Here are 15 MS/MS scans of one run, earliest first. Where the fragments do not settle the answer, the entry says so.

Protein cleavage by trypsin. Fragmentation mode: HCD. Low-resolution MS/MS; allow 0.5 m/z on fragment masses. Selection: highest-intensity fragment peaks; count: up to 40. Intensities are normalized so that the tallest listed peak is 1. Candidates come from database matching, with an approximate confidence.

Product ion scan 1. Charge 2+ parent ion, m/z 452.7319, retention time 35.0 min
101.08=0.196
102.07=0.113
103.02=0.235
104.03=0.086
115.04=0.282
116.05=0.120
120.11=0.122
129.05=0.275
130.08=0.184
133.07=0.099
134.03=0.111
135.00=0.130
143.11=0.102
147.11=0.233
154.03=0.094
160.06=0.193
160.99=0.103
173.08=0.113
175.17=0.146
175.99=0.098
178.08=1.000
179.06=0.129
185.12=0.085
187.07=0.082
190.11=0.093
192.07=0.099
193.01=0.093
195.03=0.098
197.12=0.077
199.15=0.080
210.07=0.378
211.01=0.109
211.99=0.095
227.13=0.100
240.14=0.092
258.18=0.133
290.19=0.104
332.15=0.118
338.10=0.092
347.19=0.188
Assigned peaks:
* 175.17 = b1
* 290.19 = b2
* 147.11 = y1 or a1
Hits:
1. (carb)-MDVANLAK	0.40

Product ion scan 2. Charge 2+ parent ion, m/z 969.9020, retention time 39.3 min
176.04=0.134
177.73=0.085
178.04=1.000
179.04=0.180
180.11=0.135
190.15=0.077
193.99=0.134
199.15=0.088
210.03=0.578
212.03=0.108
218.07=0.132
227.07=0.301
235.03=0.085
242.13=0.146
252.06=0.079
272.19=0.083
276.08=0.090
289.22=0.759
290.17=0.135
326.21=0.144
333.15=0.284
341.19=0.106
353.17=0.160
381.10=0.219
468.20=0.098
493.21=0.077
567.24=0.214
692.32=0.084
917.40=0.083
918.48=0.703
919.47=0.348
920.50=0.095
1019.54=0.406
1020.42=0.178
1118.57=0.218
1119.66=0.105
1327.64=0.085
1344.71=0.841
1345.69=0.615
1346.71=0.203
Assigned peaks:
* 289.22 = y2
* 918.48 = y7
* 1019.54 = y8
* 1344.71 = y11
* 272.19 = y2-NH3
* 1327.64 = y11-NH3
* 567.24 = a5
* 692.32 = y5 or b6
* 1118.57 = y9 or b10
* 919.47 = y7 M+1
* 1020.42 = y8 M+1
* 1345.69 = y11 M+1
Hits:
1. VDC(cam)GYPEVTPEQC(cam)N(deam)NR	0.85
Mass error: +0.6 ppm | Order not fixed by the main ion series: V1-Y5, P6-V8, P10-N14, N15-R16

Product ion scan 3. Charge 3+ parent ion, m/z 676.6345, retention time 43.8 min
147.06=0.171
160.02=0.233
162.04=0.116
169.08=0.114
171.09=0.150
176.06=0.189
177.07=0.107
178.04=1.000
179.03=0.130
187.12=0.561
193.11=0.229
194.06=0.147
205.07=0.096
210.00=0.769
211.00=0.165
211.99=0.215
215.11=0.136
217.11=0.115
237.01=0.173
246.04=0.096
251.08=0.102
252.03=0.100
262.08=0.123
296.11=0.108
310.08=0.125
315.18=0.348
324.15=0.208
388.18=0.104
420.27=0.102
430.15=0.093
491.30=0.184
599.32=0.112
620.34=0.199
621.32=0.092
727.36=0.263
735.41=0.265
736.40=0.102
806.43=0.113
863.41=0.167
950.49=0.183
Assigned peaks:
* 262.08 = y2
* 420.27 = y4
* 491.30 = y5
* 620.34 = y6
* 735.41 = y7
* 806.43 = y8
* 863.41 = y9
* 950.49 = y10
* 324.15 = b2
* 599.32 = b4
* 727.36 = b6
* 296.11 = a2
* 621.32 = y6 M+1
* 736.40 = y7 M+1
Hits:
1. HWFQAGYSTSGAN(deam)EAGTSR	0.98
Mass error: +2.3 ppm | Order not fixed by the main ion series: H1-W2, F3-Q4, A5-G6, Y7-T9, G16-T17, S18-R19

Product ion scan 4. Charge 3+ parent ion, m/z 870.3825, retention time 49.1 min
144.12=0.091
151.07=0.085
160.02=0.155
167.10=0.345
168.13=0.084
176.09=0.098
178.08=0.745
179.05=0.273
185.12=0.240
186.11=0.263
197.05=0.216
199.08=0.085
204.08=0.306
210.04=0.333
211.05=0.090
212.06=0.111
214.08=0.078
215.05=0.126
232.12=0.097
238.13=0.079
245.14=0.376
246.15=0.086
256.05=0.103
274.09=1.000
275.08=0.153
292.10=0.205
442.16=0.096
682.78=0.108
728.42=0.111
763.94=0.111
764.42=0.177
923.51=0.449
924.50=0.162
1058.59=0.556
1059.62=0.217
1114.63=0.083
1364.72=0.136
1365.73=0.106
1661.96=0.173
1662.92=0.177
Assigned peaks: no assignments
Hits: unassigned

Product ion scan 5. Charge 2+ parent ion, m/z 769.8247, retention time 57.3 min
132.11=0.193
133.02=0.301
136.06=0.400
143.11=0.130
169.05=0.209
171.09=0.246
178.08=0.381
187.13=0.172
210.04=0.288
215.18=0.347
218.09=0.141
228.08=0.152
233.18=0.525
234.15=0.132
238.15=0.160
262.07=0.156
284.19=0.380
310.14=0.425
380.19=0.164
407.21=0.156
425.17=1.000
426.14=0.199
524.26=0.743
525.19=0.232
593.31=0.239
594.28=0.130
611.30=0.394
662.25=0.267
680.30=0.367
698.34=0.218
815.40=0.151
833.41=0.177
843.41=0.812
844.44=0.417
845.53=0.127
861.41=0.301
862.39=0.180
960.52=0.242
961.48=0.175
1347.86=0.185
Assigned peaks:
* 132.11 = y1
* 233.18 = y2
* 310.14 = b2
* 425.17 = b3
* 524.26 = b4
* 611.30 = b5
* 698.34 = b6
* 861.41 = b7
* 960.52 = b8
* 215.18 = y2-H2O
* 407.21 = b3-H2O
* 593.31 = b5-H2O
* 680.30 = b6-H2O
* 843.41 = b7-H2O
* 833.41 = a7
* 136.06 = Imm-Y
* 426.14 = b3 M+1
* 525.19 = b4 M+1
* 844.44 = b7-H2O M+1
* 862.39 = b7 M+1
* 961.48 = b8 M+1
Hits:
1. (cam)-DHDVSSYVEGC(cam)TL	0.65
2. DH(cam)DVSSYVEGC(cam)TL	0.05
The fragments leave the site open.

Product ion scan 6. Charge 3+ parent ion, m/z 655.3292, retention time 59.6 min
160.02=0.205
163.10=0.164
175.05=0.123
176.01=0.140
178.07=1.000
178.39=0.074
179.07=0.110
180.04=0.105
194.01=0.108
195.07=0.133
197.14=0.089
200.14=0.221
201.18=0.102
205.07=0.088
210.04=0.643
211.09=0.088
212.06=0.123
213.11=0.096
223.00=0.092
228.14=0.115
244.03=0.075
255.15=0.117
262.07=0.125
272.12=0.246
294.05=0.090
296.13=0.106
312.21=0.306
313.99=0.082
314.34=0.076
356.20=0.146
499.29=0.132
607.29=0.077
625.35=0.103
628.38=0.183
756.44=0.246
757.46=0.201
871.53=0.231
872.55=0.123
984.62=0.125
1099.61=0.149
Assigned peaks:
* 175.05 = y1
* 272.12 = y2
* 499.29 = y4
* 628.38 = y5
* 756.44 = y6
* 871.53 = y7
* 984.62 = y8
* 1099.61 = y9
* 228.14 = b2
* 356.20 = b3
* 255.15 = y2-NH3
* 210.04 = b2-H2O
* 200.14 = a2
* 872.55 = y7 M+1
Hits:
1. NLQPDTPVDIN(deam)QENIPR	0.60
2. NLQPDTPVDINQ(deam)ENIPR	0.40
The fragments leave the site open.

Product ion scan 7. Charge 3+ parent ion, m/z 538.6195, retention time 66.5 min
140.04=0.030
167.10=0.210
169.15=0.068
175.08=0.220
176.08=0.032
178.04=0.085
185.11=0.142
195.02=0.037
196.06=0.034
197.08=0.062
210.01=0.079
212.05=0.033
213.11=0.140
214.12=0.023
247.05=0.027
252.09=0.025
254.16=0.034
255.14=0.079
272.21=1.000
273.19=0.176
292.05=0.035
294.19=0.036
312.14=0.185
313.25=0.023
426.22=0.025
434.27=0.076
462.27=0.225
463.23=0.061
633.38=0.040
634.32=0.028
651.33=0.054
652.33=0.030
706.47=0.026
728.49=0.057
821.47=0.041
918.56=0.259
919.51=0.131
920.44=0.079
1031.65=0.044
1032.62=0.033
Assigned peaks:
* 175.08 = y1
* 272.21 = y2
* 728.49 = y6
* 213.11 = b2
* 312.14 = b3
* 254.16 = y2-H2O
* 255.14 = y2-NH3
* 195.02 = b2-H2O
* 294.19 = b3-H2O
* 185.11 = a2
Hits:
1. DPVIPGIH(cam)PFPDPR	0.35

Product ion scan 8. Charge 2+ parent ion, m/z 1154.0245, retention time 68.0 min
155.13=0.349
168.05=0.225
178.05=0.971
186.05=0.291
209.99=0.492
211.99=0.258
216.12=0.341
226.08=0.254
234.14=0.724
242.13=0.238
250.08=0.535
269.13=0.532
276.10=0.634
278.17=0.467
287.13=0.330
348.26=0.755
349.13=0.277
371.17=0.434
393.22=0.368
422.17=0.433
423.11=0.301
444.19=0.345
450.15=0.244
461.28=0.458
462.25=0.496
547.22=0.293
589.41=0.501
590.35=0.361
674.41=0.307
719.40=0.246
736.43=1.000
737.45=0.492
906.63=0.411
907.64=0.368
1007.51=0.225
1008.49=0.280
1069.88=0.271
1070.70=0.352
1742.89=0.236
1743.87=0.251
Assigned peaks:
* 234.14 = y2
* 462.25 = y4
* 590.35 = y5
* 737.45 = y6
* 1070.70 = y9
* 1743.87 = y16
* 287.13 = b3
* 450.15 = b4
* 216.12 = y2-H2O
* 719.40 = y6-H2O
* 155.13 = b2-H2O
* 269.13 = b3-H2O
* 547.22 = b5-NH3
Hits:
1. ATNYNPGSESTDYGIFQIN(deam)SK	0.50
2. ATNYNPGSESTDYGIFQ(deam)INSK	0.30
3. ATNYN(deam)PGSESTDYGIFQINSK	0.15
The fragments leave the site open.

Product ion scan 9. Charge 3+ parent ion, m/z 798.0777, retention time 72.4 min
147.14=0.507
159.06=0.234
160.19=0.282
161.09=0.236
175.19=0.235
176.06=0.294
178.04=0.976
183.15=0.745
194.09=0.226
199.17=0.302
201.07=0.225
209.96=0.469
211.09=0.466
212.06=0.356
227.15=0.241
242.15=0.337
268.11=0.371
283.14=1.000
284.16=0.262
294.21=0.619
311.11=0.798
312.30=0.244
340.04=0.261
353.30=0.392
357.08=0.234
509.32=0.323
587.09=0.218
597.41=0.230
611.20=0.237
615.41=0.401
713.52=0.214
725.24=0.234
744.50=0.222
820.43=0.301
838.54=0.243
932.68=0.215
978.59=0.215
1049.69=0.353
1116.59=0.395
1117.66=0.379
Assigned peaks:
* 147.14 = y1
* 294.21 = y2
* 615.41 = y5
* 1116.59 = y9
* 311.11 = b2
* 932.68 = b8
* 597.41 = y5-H2O
* 283.14 = a2
* 744.50 = y6 or b6-H2O
Hits:
1. YFIKPLGLTN(deam)QDEQEHALFK	0.35
2. YFIKPLGLTNQ(deam)DEQEHALFK	0.35
3. YFIKPLGLTNQDEQ(deam)EHALFK	0.15
The fragments leave the site open.

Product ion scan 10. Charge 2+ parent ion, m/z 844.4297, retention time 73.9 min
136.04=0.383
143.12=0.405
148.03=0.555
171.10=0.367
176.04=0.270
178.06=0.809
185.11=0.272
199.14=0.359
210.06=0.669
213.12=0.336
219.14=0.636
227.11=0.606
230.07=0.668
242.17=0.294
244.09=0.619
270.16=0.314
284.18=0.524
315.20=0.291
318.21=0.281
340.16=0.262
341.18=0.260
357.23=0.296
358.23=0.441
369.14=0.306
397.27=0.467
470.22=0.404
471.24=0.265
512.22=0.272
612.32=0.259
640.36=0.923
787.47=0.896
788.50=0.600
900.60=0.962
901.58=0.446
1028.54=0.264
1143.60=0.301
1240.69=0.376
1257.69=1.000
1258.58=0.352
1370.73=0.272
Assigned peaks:
* 148.03 = y1
* 219.14 = y2
* 318.21 = y3
* 244.09 = b2
* 470.22 = b4
* 640.36 = b6
* 787.47 = b7
* 900.60 = b8
* 1028.54 = b9
* 1143.60 = b10
* 1257.69 = b11
* 1370.73 = b12
* 227.11 = b2-NH3
* 612.32 = a6
* 1258.58 = b11 M+1
Hits:
1. KDPEGLFLQDNIVAE	0.99
Mass error: -1.0 ppm | Order not fixed by the main ion series: K1-D2, P3-E4, G5-L6

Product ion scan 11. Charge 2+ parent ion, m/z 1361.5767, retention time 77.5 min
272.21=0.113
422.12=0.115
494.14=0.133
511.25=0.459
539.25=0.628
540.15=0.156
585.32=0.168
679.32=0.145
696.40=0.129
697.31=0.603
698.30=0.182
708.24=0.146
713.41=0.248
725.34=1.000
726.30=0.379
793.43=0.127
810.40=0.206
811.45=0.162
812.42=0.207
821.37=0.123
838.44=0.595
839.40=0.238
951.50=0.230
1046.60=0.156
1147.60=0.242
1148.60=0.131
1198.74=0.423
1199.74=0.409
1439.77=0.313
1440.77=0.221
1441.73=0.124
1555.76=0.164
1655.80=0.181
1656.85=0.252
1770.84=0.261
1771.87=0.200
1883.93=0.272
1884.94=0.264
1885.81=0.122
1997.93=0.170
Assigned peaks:
* 422.12 = y3
* 585.32 = y4
* 713.41 = y5
* 812.42 = y6
* 1046.60 = y8
* 1147.60 = y9
* 1439.77 = y11
* 1655.80 = y13
* 1770.84 = y14
* 1883.93 = y15
* 539.25 = b5
* 725.34 = b6
* 838.44 = b7
* 951.50 = b8
* 696.40 = y5-NH3
* 708.24 = b6-NH3
* 821.37 = b7-NH3
* 511.25 = a5
* 697.31 = a6
* 810.40 = a7
* 540.15 = b5 M+1
* 726.30 = b6 M+1
* 839.40 = b7 M+1
* 1148.60 = y9 M+1
* 1440.77 = y11 M+1
* 1771.87 = y14 M+1
* 1884.94 = y15 M+1
Hits:
1. GNDDHWIIDTDYETYAVQYSC(cam)R as its M+1 isotope	0.55

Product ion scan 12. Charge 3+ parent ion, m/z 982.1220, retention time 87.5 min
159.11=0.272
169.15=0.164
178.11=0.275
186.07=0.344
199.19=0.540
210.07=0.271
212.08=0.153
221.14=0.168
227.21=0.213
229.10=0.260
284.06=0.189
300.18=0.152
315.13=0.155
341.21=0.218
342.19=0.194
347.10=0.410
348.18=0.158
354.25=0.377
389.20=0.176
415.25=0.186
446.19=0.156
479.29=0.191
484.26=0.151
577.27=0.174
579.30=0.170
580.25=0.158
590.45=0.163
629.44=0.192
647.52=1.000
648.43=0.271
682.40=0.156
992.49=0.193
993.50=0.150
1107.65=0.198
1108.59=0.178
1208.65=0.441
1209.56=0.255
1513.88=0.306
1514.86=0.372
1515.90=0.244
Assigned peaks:
* 479.29 = y3
* 647.52 = y5
* 446.19 = y7++
* 992.49 = y8
* 1107.65 = y9
* 1208.65 = y10
* 1513.88 = y13
* 227.21 = b2
* 341.21 = b3
* 629.44 = y5-H2O
* 199.19 = a2
* 159.11 = Imm-W
* 648.43 = y5 M+1
* 993.50 = y8 M+1
* 1209.56 = y10 M+1
Hits:
1. LLNNWDVC(cam)ADMVGTFTDTEDPAK(cam)FK	0.25

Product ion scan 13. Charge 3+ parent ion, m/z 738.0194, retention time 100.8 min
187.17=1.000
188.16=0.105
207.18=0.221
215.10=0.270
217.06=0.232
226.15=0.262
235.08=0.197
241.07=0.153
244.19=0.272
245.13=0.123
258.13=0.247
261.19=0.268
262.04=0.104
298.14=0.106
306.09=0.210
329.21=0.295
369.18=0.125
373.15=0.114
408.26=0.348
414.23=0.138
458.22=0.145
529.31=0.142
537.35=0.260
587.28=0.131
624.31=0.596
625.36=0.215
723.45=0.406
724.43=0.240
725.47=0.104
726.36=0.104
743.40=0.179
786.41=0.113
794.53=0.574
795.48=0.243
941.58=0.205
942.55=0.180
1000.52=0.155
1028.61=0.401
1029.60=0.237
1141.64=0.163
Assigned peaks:
* 261.19 = y2
* 408.26 = y3
* 537.35 = y4
* 624.31 = y5
* 723.45 = y6
* 794.53 = y7
* 941.58 = y8
* 1028.61 = y9
* 1141.64 = y10
* 215.10 = b2
* 329.21 = b3
* 458.22 = b4
* 587.28 = b5
* 743.40 = b7
* 1000.52 = b9
* 244.19 = y2-NH3
* 187.17 = a2
* 625.36 = y5 M+1
* 724.43 = y6 M+1
* 795.48 = y7 M+1
* 1029.60 = y9 M+1
Hits:
1. DVNEEGVQEALSFAVSEFNK	0.99
Mass error: +1.5 ppm | Order not fixed by the main ion series: D1-V2, G6-V7, Q8-E9, N19-K20

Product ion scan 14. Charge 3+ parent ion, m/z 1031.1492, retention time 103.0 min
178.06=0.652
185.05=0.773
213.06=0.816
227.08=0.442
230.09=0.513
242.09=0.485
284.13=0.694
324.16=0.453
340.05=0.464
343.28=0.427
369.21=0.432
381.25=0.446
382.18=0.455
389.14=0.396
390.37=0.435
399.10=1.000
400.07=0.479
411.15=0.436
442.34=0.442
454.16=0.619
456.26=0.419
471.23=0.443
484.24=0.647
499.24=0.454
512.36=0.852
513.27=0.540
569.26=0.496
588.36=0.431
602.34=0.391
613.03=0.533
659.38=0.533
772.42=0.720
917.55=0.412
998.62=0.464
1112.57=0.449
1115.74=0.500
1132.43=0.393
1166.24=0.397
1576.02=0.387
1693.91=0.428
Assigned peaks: no assignments
Hits: not identified

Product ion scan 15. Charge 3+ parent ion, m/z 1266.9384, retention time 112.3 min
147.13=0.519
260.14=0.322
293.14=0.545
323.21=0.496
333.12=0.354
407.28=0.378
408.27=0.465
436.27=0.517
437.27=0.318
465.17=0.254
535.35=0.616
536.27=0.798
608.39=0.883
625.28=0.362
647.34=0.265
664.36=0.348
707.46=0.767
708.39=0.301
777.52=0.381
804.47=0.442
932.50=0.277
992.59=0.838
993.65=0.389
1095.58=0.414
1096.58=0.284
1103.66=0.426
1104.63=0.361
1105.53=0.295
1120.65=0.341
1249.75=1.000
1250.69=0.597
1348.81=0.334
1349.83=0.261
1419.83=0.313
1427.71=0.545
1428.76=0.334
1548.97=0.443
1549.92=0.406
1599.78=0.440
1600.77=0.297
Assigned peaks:
* 147.13 = y1
* 260.14 = y2
* 407.28 = y3
* 536.27 = y4
* 664.36 = y5
* 777.52 = y6
* 992.59 = y8
* 1120.65 = y9
* 1249.75 = y10
* 1348.81 = y11
* 1419.83 = y12
* 1548.97 = y13
* 608.39 = b6
* 707.46 = b7
* 804.47 = b8
* 1427.71 = b13
* 1599.78 = b15
* 647.34 = y5-NH3
* 1103.66 = y9-NH3
* 708.39 = b7 M+1
* 993.65 = y8 M+1
* 1250.69 = y10 M+1
* 1349.83 = y11 M+1
* 1428.76 = b13 M+1
* 1549.92 = y13 M+1
* 1600.77 = b15 M+1
Hits:
1. ATPPQIVN(-nh3)GDQYC(cam)GDYELFVEAVEQNTLQEFLK	0.45
2. ATPPQIVNGDQ(-nh3)YC(cam)GDYELFVEAVEQNTLQEFLK	0.30
The fragments leave the site open.